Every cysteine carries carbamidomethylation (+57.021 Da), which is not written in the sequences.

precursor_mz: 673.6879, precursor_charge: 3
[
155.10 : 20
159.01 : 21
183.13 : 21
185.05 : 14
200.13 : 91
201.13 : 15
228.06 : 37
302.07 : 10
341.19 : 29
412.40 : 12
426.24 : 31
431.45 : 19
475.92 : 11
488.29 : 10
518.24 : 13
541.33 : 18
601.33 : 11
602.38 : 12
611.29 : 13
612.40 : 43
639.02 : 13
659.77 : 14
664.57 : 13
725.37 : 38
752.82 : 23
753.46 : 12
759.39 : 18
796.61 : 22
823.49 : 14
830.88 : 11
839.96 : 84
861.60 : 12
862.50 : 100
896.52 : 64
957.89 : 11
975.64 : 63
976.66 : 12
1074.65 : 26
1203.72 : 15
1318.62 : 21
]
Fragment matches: 185.05 y1 | 426.24 y3 | 541.33 y4 | 612.40 y5 | 725.37 y6 | 862.50 y7 | 975.64 y8 | 488.29 y8++ | 1074.65 y9 | 1203.72 y10 | 602.38 y10++ | 1318.62 y11 | 659.77 y11++ | 752.82 y12++ | 796.61 y13++ | 839.96 y14++ | 896.52 y15++ | 228.06 b2 | 341.19 b3 | 861.60 b15++ | 830.88 y14-H2O++ | 639.02 b11-H2O++ | 200.13 a2 | 159.01 Imm-W | 976.66 y8 isotope
ID: NLLSSWDEVIHIADQLR[Label:13C(6)15N(4)]
Estimated confidence: 99%
Molecular formula: C83[13C]6H141N21[15N]4O28
Precursor mass error: -2.1 ppm
Matched intensity: 80%
Backbone bonds with an ion: 15 of 16
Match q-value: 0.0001
Measured neutral mass: 2018.042 Da

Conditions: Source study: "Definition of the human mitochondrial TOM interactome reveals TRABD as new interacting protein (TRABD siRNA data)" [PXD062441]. This sample is of Homo sapiens origin. Conditions of this sample: strain: HEK293 Flp-In T-REx; material: whole cell lysate; medium: SILAC DMEM high glucose with 10% dialyzed FBS; time: 72 h after siRNA transfection; silac mix: TRABD siRNA versus non-targeting siRNA. The peptides come from proteins digested with trypsin. Acquisition: HCD on Orbitrap Ascend. Fragment masses are of low resolution, good to about 0.5 m/z.